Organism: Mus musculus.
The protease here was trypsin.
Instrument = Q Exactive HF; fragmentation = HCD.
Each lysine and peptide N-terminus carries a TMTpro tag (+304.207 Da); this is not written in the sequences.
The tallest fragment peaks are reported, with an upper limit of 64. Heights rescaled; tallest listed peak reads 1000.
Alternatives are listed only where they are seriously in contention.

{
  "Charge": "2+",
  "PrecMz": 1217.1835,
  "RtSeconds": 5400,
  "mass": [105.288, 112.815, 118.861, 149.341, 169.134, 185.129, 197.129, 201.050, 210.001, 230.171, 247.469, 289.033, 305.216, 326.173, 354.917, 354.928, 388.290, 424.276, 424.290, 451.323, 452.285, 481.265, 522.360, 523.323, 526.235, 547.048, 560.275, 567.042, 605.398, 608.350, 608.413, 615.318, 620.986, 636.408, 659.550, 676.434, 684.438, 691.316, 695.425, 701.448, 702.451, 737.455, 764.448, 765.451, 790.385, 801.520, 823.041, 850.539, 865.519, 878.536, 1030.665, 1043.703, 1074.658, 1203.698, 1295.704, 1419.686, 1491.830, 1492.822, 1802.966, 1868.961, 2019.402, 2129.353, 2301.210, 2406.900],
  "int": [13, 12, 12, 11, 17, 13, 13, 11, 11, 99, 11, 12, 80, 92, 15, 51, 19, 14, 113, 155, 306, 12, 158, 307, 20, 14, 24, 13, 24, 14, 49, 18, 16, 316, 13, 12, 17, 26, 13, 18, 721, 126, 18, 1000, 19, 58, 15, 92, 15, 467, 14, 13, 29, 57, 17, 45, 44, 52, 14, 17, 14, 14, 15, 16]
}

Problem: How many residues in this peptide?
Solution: Its length is 16 residues.

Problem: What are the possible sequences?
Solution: FALEIPVEFSMVPM[+15.9949]AK, 95%

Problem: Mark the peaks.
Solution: 451.323 y1; 522.360 y2; 865.519 y5; 452.285 b1; 523.323 b2; 636.408 b3; 765.451 b4; 878.536 b5; 1074.658 b7; 1203.698 b8; 605.398 y3-CH4SO; 702.451 y4-CH4SO; 801.520 y5-CH4SO; 1295.704 y9-CH4SO; 1491.830 y11-CH4SO; 424.290 a1; 608.413 a3; 737.455 a4; 850.539 a5; 169.134 internal PV-CO; 185.129 internal AL; 197.129 internal PV; 326.173 internal PVE; 560.275 internal PVEFS; 691.316 internal PVEFSM; 305.216 whole tag; 1492.822 y11-CH4SO M+1

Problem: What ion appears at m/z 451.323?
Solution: The annotation at m/z 451.323 is y1, which stands for the last residue (K), charge 1+.

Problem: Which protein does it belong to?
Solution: Murinoglobulin-1 (Mug1, P28665), residues 516 to 531.